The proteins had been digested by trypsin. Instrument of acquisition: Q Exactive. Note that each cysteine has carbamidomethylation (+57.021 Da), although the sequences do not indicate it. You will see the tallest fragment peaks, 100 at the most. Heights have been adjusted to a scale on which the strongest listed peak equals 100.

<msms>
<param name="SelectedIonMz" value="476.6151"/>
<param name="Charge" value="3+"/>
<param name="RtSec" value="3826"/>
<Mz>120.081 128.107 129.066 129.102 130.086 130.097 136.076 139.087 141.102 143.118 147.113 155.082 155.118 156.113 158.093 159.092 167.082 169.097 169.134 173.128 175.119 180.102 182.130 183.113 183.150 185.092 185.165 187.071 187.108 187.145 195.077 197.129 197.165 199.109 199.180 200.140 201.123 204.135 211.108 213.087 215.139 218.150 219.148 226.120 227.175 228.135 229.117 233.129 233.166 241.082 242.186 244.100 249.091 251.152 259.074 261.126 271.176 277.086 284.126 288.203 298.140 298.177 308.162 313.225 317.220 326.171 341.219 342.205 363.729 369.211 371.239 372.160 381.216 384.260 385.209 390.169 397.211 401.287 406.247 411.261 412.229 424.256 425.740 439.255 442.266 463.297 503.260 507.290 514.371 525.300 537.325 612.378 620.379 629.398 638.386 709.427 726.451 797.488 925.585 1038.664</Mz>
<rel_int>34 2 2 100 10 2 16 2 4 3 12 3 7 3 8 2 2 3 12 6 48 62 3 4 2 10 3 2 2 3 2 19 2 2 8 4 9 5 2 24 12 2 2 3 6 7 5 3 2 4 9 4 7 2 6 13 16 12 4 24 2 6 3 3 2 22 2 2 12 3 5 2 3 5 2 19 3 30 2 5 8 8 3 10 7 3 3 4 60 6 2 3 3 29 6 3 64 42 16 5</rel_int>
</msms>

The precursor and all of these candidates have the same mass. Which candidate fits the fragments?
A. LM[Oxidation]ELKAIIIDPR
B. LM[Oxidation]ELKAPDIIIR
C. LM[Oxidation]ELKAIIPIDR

Answer: B

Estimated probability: 0.99
Interpreted peaks: y6 (726.451); y4 (514.371); y1 (175.119); y7 (797.488); y3 (401.287); y5 (629.398); internal PD (213.087); y2 (288.203); b3-64 (326.171); b2-64 (197.129); b3 (390.169); y8 (925.585); y2-17 (271.176); b2 (261.126); internal M[Oxidation]E (277.086); y6^2 (363.729); b4-64 (439.255); internal PD-28 (185.092); internal DI-28 (201.123); internal LK (242.186); internal II-28 (199.180); y1-17 (158.093); internal M[Oxidation]E-28 (249.091); internal ELKA (442.266); internal II (227.175); internal M[Oxidation]E-18 (259.074); b6-64 (638.386); internal DI (229.117); y9 (1038.664); y3-17 (384.260); internal AP-28 (141.102); internal APD (284.126); internal KA (200.140); y5-17 (612.378); a2 (233.129); internal APDI (397.211); internal LKA (313.225); y8^2 (463.297); y6-17 (709.427); internal AP (169.097); b3-18 (372.160); internal DII (342.205)